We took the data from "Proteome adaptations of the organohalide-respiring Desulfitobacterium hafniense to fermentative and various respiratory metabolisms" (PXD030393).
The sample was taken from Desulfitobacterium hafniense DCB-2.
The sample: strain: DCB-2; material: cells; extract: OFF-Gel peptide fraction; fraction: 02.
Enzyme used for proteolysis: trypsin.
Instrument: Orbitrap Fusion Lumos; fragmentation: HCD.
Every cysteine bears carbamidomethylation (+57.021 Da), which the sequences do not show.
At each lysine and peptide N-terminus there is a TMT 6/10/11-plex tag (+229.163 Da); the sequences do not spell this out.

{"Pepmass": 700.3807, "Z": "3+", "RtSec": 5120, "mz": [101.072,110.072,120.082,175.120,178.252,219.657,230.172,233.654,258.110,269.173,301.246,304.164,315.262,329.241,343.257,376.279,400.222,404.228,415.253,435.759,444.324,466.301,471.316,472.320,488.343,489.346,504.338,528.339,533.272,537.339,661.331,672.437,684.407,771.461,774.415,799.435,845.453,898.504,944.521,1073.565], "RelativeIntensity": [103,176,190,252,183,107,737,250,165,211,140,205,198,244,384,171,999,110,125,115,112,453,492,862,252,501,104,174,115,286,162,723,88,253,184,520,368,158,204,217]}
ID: VHAFDVQEVALQETQR
Conf.: secure
Runners-up: none close
Mods: only the fixed ones
Chemical formula: C89[13C]4H148N25[15N]O29
Monoisotopic mass: 2098.1010 Da
Precursor mass error: +9.2 ppm
Bonds covered: 14 of 15
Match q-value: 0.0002
Source protein: Putative rRNA methylase (Dhaf_3485, B8FQ42)
Protein positions: 50-65
Species: Desulfitobacterium hafniense
Precursor neutral mass: 2098.120 Da
Order not fixed by the main ion series: T14-Q15
Peak labels: {"y1": 175.120, "y3": 404.228, "y4": 533.272, "y5": 661.331, "y6": 774.415, "y7": 845.453, "y8": 944.521, "y9": 1073.565, "b1": 329.241, "b2": 466.301, "b2 2+": 233.654, "b3": 537.339, "b3 2+": 269.173, "b4": 684.407, "b5": 799.435, "b5 2+": 400.222, "b6": 898.504, "a1": 301.246, "internal-QE": 258.110, "Imm-Q": 101.072, "Imm-H": 110.072, "Imm-F": 120.082, "cleaved tag": 230.172}